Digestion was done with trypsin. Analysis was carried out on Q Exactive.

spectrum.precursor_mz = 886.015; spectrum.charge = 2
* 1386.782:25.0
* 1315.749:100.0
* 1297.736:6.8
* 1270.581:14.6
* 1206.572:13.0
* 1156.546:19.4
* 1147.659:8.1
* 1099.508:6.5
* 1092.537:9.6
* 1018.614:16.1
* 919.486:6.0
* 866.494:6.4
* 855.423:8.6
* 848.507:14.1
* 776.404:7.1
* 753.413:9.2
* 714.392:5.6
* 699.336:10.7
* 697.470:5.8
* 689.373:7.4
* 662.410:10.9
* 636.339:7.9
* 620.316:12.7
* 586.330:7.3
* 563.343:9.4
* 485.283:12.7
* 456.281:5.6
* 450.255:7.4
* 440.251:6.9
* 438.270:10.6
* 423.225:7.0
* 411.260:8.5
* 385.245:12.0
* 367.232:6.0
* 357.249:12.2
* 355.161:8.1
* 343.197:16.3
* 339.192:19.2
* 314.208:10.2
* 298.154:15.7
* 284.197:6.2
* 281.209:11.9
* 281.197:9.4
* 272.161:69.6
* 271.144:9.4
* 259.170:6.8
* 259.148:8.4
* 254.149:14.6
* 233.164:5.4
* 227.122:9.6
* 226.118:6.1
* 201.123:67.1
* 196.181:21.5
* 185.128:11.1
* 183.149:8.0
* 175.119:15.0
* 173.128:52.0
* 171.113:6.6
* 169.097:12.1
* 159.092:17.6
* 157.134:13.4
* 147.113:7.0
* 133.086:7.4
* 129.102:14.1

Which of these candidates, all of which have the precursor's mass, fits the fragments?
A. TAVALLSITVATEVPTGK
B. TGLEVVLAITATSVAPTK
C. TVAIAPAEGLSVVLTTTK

TVAIAPAEGLSVVLTTTK, listed as C.

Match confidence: 99%
Fragment ions: 129.10 (y1-H2O), 147.11 (y1), 157.13 (internal AI-CO), 169.10 (internal AP), 171.11 (internal VA), 173.13 (a2), 185.13 (internal AI), 201.12 (b2), 254.15 (b3-H2O), 272.16 (b3), 284.20 (internal VAI), 314.21 (internal VLT), 355.16 (internal PAEG), 357.25 (a4), 367.23 (b4-H2O), 385.25 (b4), 438.27 (b5-H2O), 450.26 (y4), 456.28 (b5), 563.34 (y5), 662.41 (y6), 753.41 (b8), 848.51 (y8), 1018.61 (y10), 1147.66 (y11), 1297.74 (y13-H2O), 1315.75 (y13), 1386.78 (y14)